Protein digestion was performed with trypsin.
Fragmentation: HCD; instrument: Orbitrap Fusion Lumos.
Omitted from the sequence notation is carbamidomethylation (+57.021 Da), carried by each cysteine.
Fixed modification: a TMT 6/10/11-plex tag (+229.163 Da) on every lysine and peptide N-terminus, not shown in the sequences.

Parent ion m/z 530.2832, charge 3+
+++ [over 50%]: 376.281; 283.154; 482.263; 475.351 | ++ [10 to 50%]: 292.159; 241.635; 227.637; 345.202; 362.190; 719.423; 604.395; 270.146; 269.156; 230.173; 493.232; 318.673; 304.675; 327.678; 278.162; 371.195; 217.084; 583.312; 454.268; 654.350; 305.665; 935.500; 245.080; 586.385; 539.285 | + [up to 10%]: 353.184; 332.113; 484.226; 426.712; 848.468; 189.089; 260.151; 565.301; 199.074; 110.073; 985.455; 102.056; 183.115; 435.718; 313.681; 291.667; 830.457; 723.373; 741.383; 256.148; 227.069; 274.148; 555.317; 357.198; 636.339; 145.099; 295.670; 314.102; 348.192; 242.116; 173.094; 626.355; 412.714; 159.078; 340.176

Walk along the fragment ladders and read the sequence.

Precursor m/z 530.2832, charge 3+, neutral mass 1587.828 Da.

y series, C-terminal residue first, counted from water plus a proton (19.018):
y1 376.281: +357.263 = K(+229.16)
y2 475.351: +99.070 = V
y3 604.395: +129.044 = E
y4 719.423: +115.028 = D
y5 848.468: +129.045 = E
y6 935.500: +87.032 = S
Beyond the last y ion, up to the whole peptide (MH+): 653.34 = residues not identified by this step

Reading from the N-terminal end, the b series starts at a proton (1.007):
b1 345.202: +344.195 = D with the terminal +229.16
b2 482.263: +137.061 = H
b3 583.312: +101.049 = T
b4 654.350: +71.038 = A
b5 741.383: +87.033 = S
b7 985.455: +244.072 = possibly D + E, or M(+15.99) + P (order not shown)
Step from the final b ion to the whole peptide (MH+ - H2O): 585.37 = residues not identified by this step

The matched peptide reads DHTASEDEVK and has a calculated mass of 1587.815 Da.

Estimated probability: 0.99
Peak labels: 102.056 imm(E); 110.073 imm(H); 145.099 internal-TA-CO; 159.078 internal-AS; 173.094 internal-TA; 189.089 internal-SE-CO; 199.074 internal-SE-H2O; 217.084 internal-SE; 227.069 internal-ED-H2O; 230.173 tag ion; 241.635 b2^2; 245.080 internal-ED; 283.154 b3-H2O^2; 292.159 b3^2; 314.102 internal-SED-H2O; 318.673 b4-H2O^2; 327.678 b4^2; 332.113 internal-SED; 345.202 b1; 362.190 b5-H2O^2; 371.195 b5^2; 376.281 y1; 426.712 b6-H2O^2; 435.718 b6^2; 454.268 a2; 475.351 y2; 482.263 b2; 484.226 b7-H2O^2; 493.232 b7^2; 555.317 a3; 565.301 b3-H2O; 583.312 b3; 586.385 y3-H2O; 604.395 y3; 626.355 a4; 636.339 b4-H2O; 654.350 b4; 719.423 y4; 723.373 b5-H2O; 741.383 b5; 830.457 y5-H2O; 848.468 y5; 935.500 y6; 985.455 b7